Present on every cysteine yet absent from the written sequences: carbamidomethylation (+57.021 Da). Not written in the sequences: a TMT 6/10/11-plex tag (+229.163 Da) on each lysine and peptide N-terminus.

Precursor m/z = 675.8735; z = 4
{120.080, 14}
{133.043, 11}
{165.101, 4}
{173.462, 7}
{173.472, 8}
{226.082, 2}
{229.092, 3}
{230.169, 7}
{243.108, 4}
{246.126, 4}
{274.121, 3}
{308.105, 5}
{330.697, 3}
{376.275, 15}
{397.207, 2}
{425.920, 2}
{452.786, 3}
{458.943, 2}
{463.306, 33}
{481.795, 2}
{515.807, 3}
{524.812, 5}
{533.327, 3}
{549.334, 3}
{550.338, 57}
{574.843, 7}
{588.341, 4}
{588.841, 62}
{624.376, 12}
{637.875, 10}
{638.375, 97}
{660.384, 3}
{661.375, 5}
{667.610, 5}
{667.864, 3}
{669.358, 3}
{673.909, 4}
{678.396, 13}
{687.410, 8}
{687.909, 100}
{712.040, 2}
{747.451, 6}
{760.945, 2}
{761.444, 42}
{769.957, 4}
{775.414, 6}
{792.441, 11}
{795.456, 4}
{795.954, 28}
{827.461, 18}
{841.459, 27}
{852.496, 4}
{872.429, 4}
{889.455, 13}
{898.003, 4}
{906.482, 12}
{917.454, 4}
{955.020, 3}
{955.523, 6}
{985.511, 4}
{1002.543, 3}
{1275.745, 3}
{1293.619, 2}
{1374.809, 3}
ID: KGPYGSQVVFCINNQSSK
Confidence in the match: 99%
Lower-ranked matches: nothing close
Modifications: only the fixed ones
Elemental formula: C111[13C]12H197N28[15N]3O34S
Theoretical neutral mass: 2699.4674 Da
Mass error: -0.9 ppm
Backbone bonds with an ion: 13 of 17
Protein: alpha-amylase (CTHT_0020660, G0S3D9)
Residues: 421-438
Precursor neutral mass: 2699.465 Da
Annotated peaks: b9^2 at 687.909, b8^2 at 638.375, b7^2 at 588.841, y3 at 550.338, b10^2 at 761.444, y2 at 463.306, b11^2 at 841.459, y1 at 376.275, imm(F) at 120.080, y4 at 678.396, y6-NH3 at 889.455, y6 at 906.482, imm(C(cam)) at 133.043, y5 at 792.441, whole tag at 230.169, y5-NH3 at 775.414, b13^2 iso1 at 955.523, y4-NH3 at 661.375, b6^2 at 524.812, internal FC at 308.105, internal CI-CO at 246.126, b12^2 at 898.003, internal NQ at 243.108, b4^2 at 452.786, y4-H2O at 660.384, b8 at 1275.745, b13^2 at 955.020, b9 at 1374.809, internal NN at 229.092, y4-H2O^2 at 330.697, internal CI at 274.121, b6-H2O^2 at 515.807, y7-NH3 at 1002.543

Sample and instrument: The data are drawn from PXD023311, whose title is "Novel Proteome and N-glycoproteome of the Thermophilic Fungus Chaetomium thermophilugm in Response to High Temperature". The biological source of the sample is Thermochaetoides thermophila. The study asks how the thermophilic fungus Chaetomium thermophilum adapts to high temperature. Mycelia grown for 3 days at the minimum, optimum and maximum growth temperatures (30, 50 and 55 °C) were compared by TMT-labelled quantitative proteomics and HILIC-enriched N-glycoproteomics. Experimental condition: strain: CGMCC 3.17990; material: mycelium; medium: CCM medium; time: 3 days growth; temperature: 30, 50 and 55 °C mixed in one TMT set; fraction: 13. The digest was prepared with trypsin. Fragmentation by HCD; spectra measured on Q Exactive Plus.